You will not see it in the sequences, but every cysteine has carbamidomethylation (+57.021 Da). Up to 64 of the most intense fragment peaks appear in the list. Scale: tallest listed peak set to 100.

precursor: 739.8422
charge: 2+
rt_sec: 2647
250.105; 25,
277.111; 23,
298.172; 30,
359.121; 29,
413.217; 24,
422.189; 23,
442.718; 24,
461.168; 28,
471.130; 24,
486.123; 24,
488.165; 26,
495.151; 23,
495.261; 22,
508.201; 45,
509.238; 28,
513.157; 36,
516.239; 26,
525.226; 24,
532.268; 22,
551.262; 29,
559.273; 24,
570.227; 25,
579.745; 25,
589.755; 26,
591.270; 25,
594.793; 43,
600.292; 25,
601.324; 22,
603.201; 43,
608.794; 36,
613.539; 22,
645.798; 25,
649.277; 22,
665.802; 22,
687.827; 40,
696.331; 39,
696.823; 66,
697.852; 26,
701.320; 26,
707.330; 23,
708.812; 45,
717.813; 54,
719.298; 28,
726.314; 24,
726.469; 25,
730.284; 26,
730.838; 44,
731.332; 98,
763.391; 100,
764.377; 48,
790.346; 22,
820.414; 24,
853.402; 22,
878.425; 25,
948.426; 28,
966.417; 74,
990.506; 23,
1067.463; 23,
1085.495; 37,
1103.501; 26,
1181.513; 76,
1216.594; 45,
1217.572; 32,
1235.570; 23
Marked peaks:
- 551.26: y5
- 966.42: y9
- 1067.46: y10
- 1181.51: y11
- 591.27: y11^2+
- 696.33: y13^2+
- 298.17: b3
- 600.29: b6
- 790.35: y7-H2O
- 948.43: y9-H2O
- 730.84: prec-H2O^2+
- 731.33: prec-NH3^2+
ID: SPLNTSAEQSDTTK
Conf.: toss-up, 55%

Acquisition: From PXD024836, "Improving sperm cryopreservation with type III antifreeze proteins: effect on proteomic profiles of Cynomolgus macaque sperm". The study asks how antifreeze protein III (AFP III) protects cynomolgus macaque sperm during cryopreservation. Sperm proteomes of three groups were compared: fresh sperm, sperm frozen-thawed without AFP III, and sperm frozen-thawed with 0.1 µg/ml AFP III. Conditions of this sample: organism: Macaca fascicularis; material: sperm. Proteins were subjected to digestion with trypsin. Measured on timsTOF Pro.